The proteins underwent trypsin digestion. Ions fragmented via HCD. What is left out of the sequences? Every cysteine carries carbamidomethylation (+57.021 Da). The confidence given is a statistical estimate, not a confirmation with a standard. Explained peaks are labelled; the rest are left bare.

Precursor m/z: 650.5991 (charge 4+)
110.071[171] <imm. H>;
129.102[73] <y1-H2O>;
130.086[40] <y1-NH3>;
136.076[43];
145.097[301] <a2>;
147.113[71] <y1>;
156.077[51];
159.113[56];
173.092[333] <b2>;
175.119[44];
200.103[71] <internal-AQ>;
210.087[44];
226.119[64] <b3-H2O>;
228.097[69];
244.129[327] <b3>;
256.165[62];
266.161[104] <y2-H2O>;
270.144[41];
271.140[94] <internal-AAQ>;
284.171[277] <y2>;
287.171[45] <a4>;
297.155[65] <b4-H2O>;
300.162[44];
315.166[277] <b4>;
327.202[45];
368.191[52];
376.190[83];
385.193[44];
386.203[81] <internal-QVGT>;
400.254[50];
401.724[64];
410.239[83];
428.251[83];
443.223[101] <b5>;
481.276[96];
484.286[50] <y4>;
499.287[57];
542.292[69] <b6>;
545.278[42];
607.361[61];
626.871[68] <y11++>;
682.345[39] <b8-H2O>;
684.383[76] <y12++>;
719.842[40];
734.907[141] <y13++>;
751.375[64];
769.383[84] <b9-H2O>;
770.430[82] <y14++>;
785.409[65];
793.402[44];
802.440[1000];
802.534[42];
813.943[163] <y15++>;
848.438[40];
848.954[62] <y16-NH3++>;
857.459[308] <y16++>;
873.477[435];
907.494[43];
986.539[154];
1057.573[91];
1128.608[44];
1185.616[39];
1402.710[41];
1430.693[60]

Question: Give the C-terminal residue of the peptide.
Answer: Lysine, i.e. K.

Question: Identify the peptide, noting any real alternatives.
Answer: TAAAQVGTSVSSATN(deam)TSTRPIITVHK
Confidence in the match: high

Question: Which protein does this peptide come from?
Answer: Host cell factor 1 (HCFC1, P51610), residues 612 to 637.

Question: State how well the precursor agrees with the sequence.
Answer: Theory gives m/z 650.5976; the error is then +2.3 ppm.